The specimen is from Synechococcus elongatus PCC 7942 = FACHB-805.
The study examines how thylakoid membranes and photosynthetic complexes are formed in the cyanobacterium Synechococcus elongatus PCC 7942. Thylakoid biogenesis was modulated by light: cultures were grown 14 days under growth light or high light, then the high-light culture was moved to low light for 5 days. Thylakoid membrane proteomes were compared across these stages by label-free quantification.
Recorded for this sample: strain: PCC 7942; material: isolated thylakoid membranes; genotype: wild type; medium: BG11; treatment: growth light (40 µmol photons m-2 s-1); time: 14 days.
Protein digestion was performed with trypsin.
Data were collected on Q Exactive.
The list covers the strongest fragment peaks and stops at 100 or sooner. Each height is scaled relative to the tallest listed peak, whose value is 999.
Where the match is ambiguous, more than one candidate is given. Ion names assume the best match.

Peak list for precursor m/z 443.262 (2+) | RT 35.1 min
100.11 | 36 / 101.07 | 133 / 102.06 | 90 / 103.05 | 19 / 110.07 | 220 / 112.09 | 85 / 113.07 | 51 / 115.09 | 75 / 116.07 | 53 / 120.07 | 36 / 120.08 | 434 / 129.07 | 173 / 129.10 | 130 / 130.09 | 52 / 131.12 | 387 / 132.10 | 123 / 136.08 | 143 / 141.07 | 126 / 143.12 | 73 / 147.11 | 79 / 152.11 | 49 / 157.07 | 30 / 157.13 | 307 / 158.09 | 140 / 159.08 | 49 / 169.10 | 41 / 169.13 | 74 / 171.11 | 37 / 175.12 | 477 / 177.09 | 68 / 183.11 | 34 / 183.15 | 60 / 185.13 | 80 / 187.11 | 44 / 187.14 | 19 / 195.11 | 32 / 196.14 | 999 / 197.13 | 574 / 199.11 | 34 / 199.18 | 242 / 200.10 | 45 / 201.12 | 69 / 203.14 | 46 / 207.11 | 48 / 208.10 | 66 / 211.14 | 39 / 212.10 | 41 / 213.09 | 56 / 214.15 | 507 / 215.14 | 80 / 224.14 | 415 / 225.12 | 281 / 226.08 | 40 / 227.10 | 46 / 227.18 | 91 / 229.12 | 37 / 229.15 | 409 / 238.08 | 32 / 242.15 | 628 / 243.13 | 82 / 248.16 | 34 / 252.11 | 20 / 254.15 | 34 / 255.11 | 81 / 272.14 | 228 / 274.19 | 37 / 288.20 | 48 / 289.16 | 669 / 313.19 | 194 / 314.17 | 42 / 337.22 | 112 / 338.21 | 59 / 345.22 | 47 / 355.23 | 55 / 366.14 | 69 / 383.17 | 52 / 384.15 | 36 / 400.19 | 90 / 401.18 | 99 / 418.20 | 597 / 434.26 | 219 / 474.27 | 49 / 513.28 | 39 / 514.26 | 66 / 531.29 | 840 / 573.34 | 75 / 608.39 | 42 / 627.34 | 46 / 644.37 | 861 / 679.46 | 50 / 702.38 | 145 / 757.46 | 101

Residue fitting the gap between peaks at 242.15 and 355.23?
gap=113.08; residue=leucine or isoleucine (L/I); residue mass=113.08

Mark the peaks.
175.12 [y1], 289.16 [y2], 418.20 [y3], 531.29 [y4], 644.37 [y5], 757.46 [y6], 242.15 [b2], 355.23 [b3], 158.09 [y1-NH3], 272.14 [y2-NH3], 400.19 [y3-H2O], 401.18 [y3-NH3], 513.28 [y4-H2O], 514.26 [y4-NH3], 627.34 [y5-NH3], 224.14 [b2-H2O], 225.12 [b2-NH3], 337.22 [b3-H2O], 338.21 [b3-NH3], 101.07 [a1], 214.15 [a2], 434.26 [p-H2O^2], 199.18 [internal-LL-CO], 215.14 [internal-LE-CO], 227.18 [internal-LL], 243.13 [internal-LE], 102.06 [imm E], 112.09 [imm R-NH3]

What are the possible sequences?
QLLLENR - confident, 99%

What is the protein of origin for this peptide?
ATP-dependent zinc metalloprotease FtsH (ftsH, Q31PJ1), residues 581 to 587.

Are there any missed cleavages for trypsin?
No.

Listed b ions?
b2 and b3.